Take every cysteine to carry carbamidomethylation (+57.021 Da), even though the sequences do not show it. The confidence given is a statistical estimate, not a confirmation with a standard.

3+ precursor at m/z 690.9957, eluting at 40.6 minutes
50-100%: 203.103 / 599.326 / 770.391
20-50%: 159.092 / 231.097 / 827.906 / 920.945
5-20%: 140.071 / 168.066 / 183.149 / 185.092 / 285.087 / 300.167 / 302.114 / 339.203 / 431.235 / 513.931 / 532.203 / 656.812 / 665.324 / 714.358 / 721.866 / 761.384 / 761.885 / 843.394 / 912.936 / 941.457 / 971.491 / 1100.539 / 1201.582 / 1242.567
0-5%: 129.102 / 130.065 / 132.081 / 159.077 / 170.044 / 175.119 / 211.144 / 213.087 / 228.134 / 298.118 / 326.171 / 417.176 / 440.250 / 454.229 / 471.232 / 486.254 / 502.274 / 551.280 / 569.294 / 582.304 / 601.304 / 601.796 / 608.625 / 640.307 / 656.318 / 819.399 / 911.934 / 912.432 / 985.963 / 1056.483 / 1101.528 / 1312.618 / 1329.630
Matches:
#1 TEWDPLQTEKEDPAGQAR | secure, 99%
Modified residues: none | Theoretical neutral mass: 2069.9654 Da | Explained intensity: 84% | Bond coverage: 14 of 17 | Protein: Intraflagellar transport protein 43 homolog (IFT43, Q96FT9) | Residues: 189-206 | Observed mass: 2069.965 Da | Residues whose order the peaks leave open: T1-E2, G15-A17
Peaks accounted for: imm W at 159.092, y(1)+ at 175.119, int PL-CO at 183.149, a(2)+ at 203.103, int PL at 211.144, b(2)-H2O+ at 213.087, b(2)+ at 231.097, y(6)++ at 300.167, int WD at 302.114, int DPL at 326.171, int PLQ at 339.203, b(3)+ at 417.176, y(4)+ at 431.235, int PLQT at 440.250, int DPLQ at 454.229, y(9)++ at 486.254, y(5)+ at 502.274, b(4)+ at 532.203, int PLQTE at 569.294, y(6)-NH3+ at 582.304, y(6)+ at 599.326, y(12)-H2O++ at 656.318, y(12)-NH3++ at 656.812, y(12)++ at 665.324, y(7)+ at 714.358, y(13)++ at 721.866, y(14)-H2O++ at 761.384, y(14)-NH3++ at 761.885, y(14)++ at 770.391, y(15)-NH3++ at 819.399, y(15)++ at 827.906, y(8)+ at 843.394, y(16)-H2O++ at 911.934, y(16)-NH3++ at 912.432, y(16)-NH3++ M+1 at 912.936, y(16)++ at 920.945, y(9)+ at 971.491, y(10)+ at 1100.539, y(11)+ at 1201.582, y(12)-NH3+ at 1312.618, y(12)+ at 1329.630

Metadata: Organism of origin: Homo sapiens. For these spectra the fragmentation method was HCD.